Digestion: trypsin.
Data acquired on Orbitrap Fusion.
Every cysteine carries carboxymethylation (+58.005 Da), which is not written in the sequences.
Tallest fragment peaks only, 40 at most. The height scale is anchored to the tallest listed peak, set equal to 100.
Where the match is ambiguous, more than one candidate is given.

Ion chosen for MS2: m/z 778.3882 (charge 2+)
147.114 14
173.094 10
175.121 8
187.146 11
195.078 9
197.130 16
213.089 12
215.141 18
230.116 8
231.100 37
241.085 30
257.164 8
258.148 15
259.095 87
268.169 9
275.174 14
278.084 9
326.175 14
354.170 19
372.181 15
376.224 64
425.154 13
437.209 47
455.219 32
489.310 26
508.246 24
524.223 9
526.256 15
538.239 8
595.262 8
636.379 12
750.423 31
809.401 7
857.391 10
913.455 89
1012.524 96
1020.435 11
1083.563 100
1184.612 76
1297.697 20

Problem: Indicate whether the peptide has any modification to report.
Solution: Yes, the peptide is modified: dioxidation on M7.

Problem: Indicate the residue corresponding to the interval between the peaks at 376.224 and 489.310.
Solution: A gap of 113.086 fits leucine or isoleucine (L/I), residue mass 113.084.

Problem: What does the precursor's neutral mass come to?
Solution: Using (m/z − 1.00728) × 2, the mass is 1554.762 Da.

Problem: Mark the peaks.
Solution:
147.114	y1 +K
275.174	y2 +Q
376.224	y3 +T
489.310	y4 +L
636.379	y5 +F
750.423	y6 +N
913.455	y7 +M[Dioxidation]
1012.524	y8 +V
1083.563	y9 +A
1184.612	y10 +T
1297.697	y11 +L
259.095	b2 +EE
372.181	b3 +L
257.164	y2-H2O
258.148	y2-NH3
241.085	b2-H2O
354.170	b3-H2O
455.219	b4-H2O
526.256	b5-H2O
231.100	a2
173.094	TA internal
187.146	LT-CO internal
197.130	LT-H2O internal
215.141	LT internal
230.116	TQ internal
278.084	M[Dioxidation]N internal
425.154	M[Dioxidation]NF internal
524.223	VM[Dioxidation]NF internal
538.239	M[Dioxidation]NFL internal

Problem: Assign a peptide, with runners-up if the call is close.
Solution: EELTAVM[Dioxidation]NFLTQK 0.90

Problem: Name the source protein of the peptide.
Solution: Amine oxidase (A0A480YBM4), residues 118 to 130 (shared; other genes: 29).